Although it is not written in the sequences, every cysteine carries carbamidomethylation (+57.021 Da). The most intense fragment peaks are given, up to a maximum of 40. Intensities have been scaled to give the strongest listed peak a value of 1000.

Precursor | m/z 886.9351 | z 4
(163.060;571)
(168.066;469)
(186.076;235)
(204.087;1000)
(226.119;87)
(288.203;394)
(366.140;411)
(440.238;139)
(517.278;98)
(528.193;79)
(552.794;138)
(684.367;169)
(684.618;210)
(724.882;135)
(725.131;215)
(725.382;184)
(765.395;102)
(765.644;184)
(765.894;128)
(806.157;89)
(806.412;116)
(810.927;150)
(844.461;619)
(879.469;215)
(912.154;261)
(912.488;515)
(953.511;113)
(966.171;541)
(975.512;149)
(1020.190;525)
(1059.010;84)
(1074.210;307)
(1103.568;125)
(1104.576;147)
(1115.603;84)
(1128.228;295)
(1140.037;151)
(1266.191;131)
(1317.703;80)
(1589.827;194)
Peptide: unknown

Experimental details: The protease used was trypsin. Spectra were acquired by HCD fragmentation.